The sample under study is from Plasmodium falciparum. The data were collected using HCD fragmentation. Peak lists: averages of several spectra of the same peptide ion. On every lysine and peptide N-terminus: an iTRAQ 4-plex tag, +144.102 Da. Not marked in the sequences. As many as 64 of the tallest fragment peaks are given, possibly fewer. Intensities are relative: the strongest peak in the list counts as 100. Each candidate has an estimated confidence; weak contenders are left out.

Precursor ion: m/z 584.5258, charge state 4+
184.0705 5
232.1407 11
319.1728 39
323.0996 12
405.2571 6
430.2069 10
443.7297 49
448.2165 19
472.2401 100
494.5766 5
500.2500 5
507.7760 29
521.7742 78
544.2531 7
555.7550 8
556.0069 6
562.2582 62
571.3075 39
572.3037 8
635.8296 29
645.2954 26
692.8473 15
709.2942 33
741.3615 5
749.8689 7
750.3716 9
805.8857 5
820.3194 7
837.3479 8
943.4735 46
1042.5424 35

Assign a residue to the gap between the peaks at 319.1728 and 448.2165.
Observed 129.0437, residue mass 129.0426, matched to glutamate (E).

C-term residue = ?
Arginine, written R.

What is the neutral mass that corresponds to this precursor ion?
Computed: 2334.074 Da. Method: (m/z − 1.00728) × 4.

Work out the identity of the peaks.
232.1407  y2
319.1728  y3
448.2165  y4
562.2582  y5
709.2942  y6
837.3479  y7
443.7297  b6^2
943.4735  b7
472.2401  b7^2
1042.5424  b8
521.7742  b8^2
571.3075  b9^2
635.8296  b10^2
692.8473  b11^2
749.8689  b12^2
430.2069  y4-H2O
544.2531  y5-H2O
645.2954  y6-CH4SO
820.3194  y7-NH3
741.3615  b12-NH3^2
750.3716  b12^2+i

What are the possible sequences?
RIENNDGVVENNQM(+15.99)NESGR
Match confidence: confident

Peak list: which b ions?
b6, b7, b8, b9, b10, b11 and b12.

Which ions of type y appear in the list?
y2, y3, y4, y5, y6 and y7.

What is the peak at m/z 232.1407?
The peak at m/z 232.1407 is the ion y2, which here means the last 2 residues (GR), charge 1+.